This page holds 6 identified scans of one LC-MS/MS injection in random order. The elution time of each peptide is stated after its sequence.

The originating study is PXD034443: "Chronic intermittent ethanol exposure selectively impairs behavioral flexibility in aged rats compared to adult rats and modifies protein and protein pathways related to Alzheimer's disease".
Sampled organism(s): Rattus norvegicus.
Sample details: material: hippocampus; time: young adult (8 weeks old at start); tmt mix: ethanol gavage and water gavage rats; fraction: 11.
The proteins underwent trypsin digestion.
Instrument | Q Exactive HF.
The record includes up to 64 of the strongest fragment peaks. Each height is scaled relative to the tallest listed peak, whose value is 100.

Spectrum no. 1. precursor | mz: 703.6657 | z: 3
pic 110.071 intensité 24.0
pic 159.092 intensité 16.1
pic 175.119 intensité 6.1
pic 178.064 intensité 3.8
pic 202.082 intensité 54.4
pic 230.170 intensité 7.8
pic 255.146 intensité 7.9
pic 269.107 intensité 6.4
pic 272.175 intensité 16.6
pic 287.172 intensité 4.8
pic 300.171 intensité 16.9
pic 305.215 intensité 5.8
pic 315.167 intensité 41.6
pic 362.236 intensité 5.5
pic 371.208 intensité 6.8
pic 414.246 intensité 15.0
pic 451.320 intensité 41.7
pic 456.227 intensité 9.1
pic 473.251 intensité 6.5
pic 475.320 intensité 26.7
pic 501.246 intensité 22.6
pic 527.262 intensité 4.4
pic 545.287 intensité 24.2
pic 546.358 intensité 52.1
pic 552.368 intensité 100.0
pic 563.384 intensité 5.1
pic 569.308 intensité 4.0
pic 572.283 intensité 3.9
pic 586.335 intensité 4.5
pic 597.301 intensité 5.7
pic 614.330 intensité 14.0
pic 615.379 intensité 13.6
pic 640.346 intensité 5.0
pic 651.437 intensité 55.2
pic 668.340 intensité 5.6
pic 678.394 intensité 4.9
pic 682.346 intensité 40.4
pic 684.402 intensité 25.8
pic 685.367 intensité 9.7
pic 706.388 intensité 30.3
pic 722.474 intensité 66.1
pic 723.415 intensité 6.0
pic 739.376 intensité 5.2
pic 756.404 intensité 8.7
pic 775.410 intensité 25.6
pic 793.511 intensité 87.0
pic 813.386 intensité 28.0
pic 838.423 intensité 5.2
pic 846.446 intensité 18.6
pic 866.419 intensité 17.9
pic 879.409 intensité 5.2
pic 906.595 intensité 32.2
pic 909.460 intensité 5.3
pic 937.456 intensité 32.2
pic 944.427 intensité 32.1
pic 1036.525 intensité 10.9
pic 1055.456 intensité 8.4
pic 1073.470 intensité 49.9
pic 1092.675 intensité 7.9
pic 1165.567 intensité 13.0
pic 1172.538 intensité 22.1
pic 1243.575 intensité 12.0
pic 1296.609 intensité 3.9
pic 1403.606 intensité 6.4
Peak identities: 175.119 y1 | 272.175 y2 | 414.246 y4 | 545.287 y5 | 682.346 y6 | 813.386 y7 | 944.427 y8 | 1073.470 y9 | 1172.538 y10 | 1243.575 y11 | 1403.606 y12 | 362.236 b1 | 475.320 b2 | 546.358 b3 | 706.388 b4 | 866.419 b5 | 937.456 b6 | 1036.525 b7 | 1165.567 b8 | 1296.609 b9 | 255.146 y2-NH3 | 1055.456 y9-H2O | 678.394 a4 | 838.423 a5 | 909.460 a6 | 110.071 H immonium | 305.215 cleaved tag
Potential peptides:
1. (tmtpro)-GLAC(cam)C(cam)AVEMMHMAAPR (confidence 99%)
tR = 77.2 min

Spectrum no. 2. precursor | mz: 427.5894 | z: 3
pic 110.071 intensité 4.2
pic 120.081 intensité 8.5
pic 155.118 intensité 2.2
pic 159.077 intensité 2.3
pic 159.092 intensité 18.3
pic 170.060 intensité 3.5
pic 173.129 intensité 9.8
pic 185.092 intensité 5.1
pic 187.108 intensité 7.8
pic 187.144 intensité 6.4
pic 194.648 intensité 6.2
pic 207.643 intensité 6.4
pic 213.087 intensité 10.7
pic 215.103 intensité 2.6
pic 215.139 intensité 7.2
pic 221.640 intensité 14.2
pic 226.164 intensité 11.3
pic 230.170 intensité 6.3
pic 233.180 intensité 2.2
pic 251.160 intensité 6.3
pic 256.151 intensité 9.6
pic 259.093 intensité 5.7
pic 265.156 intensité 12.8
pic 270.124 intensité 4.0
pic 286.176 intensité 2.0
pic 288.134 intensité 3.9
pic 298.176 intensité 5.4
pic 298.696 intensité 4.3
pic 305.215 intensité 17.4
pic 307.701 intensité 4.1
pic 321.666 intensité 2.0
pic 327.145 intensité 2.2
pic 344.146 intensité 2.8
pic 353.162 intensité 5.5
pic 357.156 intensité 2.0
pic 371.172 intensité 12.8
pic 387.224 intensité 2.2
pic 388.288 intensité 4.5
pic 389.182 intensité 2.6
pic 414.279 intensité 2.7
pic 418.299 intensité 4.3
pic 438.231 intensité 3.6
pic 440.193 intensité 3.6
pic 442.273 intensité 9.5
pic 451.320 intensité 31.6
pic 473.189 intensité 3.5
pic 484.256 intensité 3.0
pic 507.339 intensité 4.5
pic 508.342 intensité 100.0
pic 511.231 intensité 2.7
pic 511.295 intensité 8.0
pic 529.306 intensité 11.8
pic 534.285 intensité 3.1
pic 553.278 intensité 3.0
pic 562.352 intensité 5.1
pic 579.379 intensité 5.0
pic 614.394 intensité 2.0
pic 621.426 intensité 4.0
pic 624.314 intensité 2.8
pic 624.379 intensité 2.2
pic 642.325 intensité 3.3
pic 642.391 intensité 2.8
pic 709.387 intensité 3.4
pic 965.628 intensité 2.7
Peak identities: 451.320 y1 | 226.164 y1++ | 508.342 y2 | 621.426 y3 | 288.134 b2 | 389.182 b3 | 270.124 b2-H2O | 371.172 b3-H2O | 484.256 b4-H2O | 642.325 b6-H2O | 159.077 int AS | 187.144 int TL-CO | 215.139 int TL | 286.176 int TLA | 387.224 int TTLA | 159.092 W immonium | 305.215 cleaved tag
Potential peptides:
1. WTTLASIGK(tmtpro) (confidence 98%)
tR = 64.9 min

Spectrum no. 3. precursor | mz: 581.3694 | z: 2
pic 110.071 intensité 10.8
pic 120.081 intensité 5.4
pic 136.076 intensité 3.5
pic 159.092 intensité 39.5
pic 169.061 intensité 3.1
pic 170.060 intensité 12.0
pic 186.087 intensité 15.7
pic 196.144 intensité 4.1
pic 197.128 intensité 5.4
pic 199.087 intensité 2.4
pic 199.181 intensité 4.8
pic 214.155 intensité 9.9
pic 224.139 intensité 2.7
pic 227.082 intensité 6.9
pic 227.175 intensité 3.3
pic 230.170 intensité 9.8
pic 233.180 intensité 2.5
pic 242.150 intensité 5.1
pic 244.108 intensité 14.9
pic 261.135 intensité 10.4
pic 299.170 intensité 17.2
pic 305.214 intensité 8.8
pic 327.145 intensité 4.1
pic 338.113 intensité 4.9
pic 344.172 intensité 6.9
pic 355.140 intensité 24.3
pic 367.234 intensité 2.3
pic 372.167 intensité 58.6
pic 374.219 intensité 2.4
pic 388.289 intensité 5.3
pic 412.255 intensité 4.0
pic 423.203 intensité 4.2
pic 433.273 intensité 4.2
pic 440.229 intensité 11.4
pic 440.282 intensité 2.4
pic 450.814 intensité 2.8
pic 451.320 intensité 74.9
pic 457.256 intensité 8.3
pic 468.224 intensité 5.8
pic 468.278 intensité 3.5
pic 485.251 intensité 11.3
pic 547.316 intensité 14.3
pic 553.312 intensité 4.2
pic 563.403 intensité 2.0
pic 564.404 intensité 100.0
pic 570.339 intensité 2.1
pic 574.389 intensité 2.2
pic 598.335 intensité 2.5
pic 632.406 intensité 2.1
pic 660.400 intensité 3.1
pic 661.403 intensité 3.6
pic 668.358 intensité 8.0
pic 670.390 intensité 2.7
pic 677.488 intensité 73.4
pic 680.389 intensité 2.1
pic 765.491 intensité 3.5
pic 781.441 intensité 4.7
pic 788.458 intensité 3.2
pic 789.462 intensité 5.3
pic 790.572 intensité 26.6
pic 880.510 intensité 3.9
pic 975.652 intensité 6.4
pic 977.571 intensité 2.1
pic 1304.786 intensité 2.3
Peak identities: 451.320 y1 | 564.404 y2 | 677.488 y3 | 790.572 y4 | 975.652 y6 | 244.108 b2 | 372.167 b3 | 485.251 b4 | 598.335 b5 | 355.140 b3-NH3 | 468.224 b4-NH3 | 344.172 a3 | 457.256 a4 | 570.339 a5 | 186.087 int GQ | 199.181 int II-CO | 214.155 int QI-CO | 227.175 int II | 242.150 int QI | 299.170 int GQI | 412.255 int GQII | 159.092 W immonium | 305.214 cleaved tag
Potential peptides:
1. WGQIILK(tmtpro) (confidence 99%)
tR = 69.2 min

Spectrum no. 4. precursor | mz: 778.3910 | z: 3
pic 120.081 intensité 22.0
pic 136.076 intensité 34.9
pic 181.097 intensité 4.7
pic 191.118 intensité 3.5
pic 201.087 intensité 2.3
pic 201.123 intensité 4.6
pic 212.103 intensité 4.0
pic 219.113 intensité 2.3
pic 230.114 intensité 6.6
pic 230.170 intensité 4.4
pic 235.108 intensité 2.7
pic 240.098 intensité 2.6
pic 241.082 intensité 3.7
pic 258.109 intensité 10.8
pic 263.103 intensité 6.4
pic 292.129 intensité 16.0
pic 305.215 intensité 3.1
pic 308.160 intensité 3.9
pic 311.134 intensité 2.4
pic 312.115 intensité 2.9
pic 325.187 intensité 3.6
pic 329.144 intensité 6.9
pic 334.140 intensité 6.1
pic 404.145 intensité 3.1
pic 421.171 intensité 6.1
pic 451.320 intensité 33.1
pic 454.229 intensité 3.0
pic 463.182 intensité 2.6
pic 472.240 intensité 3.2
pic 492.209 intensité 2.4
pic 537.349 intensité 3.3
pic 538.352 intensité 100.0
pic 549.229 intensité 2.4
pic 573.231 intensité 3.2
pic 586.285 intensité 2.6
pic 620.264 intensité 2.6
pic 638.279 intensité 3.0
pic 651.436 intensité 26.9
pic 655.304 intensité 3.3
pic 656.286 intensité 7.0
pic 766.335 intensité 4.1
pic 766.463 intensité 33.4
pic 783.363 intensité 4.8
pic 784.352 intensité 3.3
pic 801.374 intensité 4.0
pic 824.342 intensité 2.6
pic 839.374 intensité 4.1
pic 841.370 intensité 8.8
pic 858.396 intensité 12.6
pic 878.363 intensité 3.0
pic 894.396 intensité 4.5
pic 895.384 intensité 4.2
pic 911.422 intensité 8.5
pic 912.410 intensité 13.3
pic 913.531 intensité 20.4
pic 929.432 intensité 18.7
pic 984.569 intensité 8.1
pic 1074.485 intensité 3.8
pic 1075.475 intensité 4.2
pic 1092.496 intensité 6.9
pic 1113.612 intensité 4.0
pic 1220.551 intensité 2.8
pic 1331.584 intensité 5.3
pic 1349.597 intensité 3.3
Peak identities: 451.320 y1 | 538.352 y2 | 651.436 y3 | 766.463 y4 | 913.531 y5 | 984.569 y6 | 1113.612 y7 | 230.114 b2 | 472.240 b4 | 586.285 b5 | 801.374 b7 | 858.396 b8 | 929.432 b9 | 1092.496 b10 | 1220.551 b11 | 1349.597 b12 | 212.103 b2-H2O | 325.187 b3-H2O | 454.229 b4-H2O | 655.304 b6-H2O | 656.286 b6-NH3 | 783.363 b7-H2O | 784.352 b7-NH3 | 841.370 b8-NH3 | 911.422 b9-H2O | 912.410 b9-NH3 | 1074.485 b10-H2O | 1075.475 b10-NH3 | 1331.584 b12-H2O | 191.118 int AF-CO | 201.087 int EA | 201.123 int IS | 219.113 int AF | 235.108 int AY | 240.098 int QE-H2O | 258.109 int QE | 263.103 int FD | 292.129 int YQ | 311.134 int QEA-H2O | 329.144 int QEA | 334.140 int AFD | 421.171 int YQE | 463.182 int EAFD | 492.209 int AYQE | 120.081 F immonium | 136.076 Y immonium | 305.215 cleaved tag
Potential peptides:
1. QTIENSQGAYQEAFDISK(tmtpro) (confidence 99%)
tR = 68.2 min

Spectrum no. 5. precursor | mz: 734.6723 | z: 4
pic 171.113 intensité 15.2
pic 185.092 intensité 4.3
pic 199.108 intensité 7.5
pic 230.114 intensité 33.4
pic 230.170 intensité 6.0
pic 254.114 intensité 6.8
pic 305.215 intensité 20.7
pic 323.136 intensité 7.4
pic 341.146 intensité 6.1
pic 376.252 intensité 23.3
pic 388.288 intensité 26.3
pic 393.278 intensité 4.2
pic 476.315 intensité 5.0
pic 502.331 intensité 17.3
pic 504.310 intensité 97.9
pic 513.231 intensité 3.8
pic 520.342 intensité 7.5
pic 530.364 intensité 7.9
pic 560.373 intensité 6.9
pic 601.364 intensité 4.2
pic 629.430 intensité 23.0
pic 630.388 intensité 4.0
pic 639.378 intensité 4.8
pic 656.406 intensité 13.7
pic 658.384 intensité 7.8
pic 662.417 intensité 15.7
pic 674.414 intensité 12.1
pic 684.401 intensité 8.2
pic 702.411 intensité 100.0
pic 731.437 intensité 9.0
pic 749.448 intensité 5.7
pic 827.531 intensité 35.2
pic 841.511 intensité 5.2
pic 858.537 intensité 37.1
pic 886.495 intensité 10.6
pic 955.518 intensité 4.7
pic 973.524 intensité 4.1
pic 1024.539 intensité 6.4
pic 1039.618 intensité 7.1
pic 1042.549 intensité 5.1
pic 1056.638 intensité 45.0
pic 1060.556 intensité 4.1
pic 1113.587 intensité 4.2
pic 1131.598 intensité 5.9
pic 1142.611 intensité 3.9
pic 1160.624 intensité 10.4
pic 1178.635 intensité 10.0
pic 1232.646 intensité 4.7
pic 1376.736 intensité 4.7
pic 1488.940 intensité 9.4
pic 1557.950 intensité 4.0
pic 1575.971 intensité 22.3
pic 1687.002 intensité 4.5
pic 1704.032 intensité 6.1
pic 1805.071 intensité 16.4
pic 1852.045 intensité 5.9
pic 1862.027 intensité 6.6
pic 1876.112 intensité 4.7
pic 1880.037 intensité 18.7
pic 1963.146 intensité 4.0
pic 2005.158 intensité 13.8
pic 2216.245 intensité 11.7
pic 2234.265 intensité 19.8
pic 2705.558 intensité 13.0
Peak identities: 230.114 y2 | 662.417 y3 | 858.537 y5 | 1056.638 y7 | 1488.940 y8 | 1575.971 y9 | 1704.032 y10 | 1805.071 y11 | 1876.112 y12 | 1963.146 y13 | 2234.265 y16 | 376.252 b1 | 504.310 b2 | 601.364 b3 | 702.411 b4 | 886.495 b6 | 973.524 b7 | 1060.556 b8 | 1131.598 b9 | 1232.646 b10 | 1880.037 b13 | 841.511 y5-NH3 | 1039.618 y7-NH3 | 1557.950 y9-H2O | 1687.002 y10-NH3 | 2216.245 y16-H2O | 684.401 b4-H2O | 955.518 b7-H2O | 1042.549 b8-H2O | 1113.587 b9-H2O | 1862.027 b13-H2O | 476.315 a2 | 674.414 a4 | 1852.045 a13 | 171.113 int PT-CO | 185.092 int PS | 199.108 int PT | 502.331 int SK(tmtpro)-H2O | 520.342 int SK(tmtpro) | 530.364 int K(tmtpro)P | 629.430 int PVK(tmtpro) | 749.448 int TQSK(tmtpro) | 827.531 int PTPVK(tmtpro) | 305.215 cleaved tag
Potential peptides:
1. (tmtpro)-AQPTPSSSATQSK(tmtpro)PTPVK(tmtpro)PN (confidence 99%)
tR = 45.4 min

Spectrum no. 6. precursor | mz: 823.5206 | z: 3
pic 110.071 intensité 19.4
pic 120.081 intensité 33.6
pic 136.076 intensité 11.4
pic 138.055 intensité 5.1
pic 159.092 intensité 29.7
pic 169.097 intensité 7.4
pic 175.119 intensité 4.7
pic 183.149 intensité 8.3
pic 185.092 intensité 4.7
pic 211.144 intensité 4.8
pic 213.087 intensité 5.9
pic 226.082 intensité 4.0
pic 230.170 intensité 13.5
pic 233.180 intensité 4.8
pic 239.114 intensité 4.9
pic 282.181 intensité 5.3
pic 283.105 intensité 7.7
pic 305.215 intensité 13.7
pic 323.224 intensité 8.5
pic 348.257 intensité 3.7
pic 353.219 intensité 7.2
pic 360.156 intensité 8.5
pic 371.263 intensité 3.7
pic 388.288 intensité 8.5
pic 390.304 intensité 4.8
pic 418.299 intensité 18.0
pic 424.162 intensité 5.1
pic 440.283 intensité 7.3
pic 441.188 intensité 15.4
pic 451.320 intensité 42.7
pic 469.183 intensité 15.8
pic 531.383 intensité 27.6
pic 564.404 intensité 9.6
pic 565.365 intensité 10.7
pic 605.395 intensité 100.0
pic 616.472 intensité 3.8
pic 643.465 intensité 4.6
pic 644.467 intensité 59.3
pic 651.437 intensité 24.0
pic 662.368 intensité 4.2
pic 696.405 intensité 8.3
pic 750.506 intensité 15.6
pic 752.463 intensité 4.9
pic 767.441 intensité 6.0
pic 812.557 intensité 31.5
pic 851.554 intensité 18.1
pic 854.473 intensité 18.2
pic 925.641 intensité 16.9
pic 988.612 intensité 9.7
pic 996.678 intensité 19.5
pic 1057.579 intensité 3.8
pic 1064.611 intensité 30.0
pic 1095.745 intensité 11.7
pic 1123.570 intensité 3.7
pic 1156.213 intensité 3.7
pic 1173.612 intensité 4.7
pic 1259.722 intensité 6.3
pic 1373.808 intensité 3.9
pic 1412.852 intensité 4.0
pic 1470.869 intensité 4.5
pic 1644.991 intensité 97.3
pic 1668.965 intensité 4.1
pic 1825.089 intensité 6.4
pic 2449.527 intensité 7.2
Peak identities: 451.320 y1 | 564.404 y2 | 651.437 y3 | 750.506 y4 | 851.554 y5 | 988.612 y6 | 1373.808 y10 | 1825.089 y15 | 418.299 b1 | 531.383 b2 | 644.467 b3 | 812.557 b5 | 925.641 b6 | 996.678 b7 | 1095.745 b8 | 390.304 a1 | 616.472 a3 | 282.181 int IPA | 353.219 int PAIA | 110.071 H immonium | 305.215 cleaved tag
Potential peptides:
1. (tmtpro)-LLIPAIAVLGNTHTVSIK(tmtpro) (confidence 99%)
tR = 95.4 min